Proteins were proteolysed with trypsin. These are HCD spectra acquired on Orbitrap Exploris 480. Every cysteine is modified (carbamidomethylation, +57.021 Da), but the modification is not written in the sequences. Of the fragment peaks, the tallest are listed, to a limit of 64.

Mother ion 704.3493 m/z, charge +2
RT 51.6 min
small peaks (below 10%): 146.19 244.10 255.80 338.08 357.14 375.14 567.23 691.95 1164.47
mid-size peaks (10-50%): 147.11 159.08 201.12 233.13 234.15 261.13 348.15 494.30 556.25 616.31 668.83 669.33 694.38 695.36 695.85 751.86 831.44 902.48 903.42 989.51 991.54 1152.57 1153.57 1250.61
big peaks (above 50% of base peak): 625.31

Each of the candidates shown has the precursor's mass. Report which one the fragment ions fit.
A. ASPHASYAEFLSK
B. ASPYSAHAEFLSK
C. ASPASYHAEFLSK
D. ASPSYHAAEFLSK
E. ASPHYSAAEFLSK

B, which is ASPYSAHAEFLSK.

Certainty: firm
Marked peaks: 147.11 (y1); 234.15 (y2); 494.30 (y4); 694.38 (y6); 831.44 (y7); 902.48 (y8); 989.51 (y9); 1152.57 (y10); 625.31 (y11^2); 668.83 (y12^2); 159.08 (b2); 616.31 (y11-18^2); 201.12 (internal-LS); 233.13 (internal-PY-28); 261.13 (internal-PY); 348.15 (internal-SPY); 556.25 (internal-PYSAH); 669.33 (y12^2 isotope); 1153.57 (y10 isotope)